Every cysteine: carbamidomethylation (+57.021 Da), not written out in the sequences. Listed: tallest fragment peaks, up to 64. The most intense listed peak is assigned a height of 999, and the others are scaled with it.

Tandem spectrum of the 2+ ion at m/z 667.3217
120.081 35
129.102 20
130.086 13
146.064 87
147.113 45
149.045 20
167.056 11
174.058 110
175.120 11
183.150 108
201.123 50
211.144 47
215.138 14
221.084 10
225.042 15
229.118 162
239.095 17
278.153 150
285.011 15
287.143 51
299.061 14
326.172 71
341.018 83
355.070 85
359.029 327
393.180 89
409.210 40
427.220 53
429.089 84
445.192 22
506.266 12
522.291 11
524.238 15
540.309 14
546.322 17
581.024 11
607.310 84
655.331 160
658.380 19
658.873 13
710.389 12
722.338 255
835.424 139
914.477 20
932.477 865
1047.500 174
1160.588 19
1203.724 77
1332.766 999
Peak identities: y_1 +K at 147.113 | y_2 +M at 278.153 | y_3 +D at 393.180 | y_4 +I at 506.266 | y_5 +T at 607.310 | y_6 +D at 722.338 | y_7 +I at 835.424 | y_8 +P at 932.477 | y_9 +D at 1047.500 | y_10 +L at 1160.588 | b_1 +(+42.01)-M at 174.058 | b_2 +L at 287.143 | y_1-H2O at 129.102 | y_1-NH3 at 130.086 | y_7-H2O++ at 409.210 | a_1 at 146.064 | PI-CO internal at 183.150 | LD-CO internal at 201.123 | PI internal at 211.144 | TI internal at 215.138 | LD internal at 229.118 | LDP internal at 326.172 | PIDT internal at 427.220 | DTID internal at 445.192 | PIDTID internal at 655.331
Putative IDs:
#1 (+42.01)-MLDPIDTIDMK [confident]
Modifications: acetylation on the N-terminus
Molecular formula: C57H96N12O20S2
Matched intensity: 59%

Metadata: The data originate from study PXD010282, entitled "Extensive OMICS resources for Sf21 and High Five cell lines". Species listed for the study: Spodoptera frugiperda and Trichoplusia ni. Cleavage enzyme: trypsin. Fragment peaks have been charge-reduced to 1+ wherever their charge could be determined.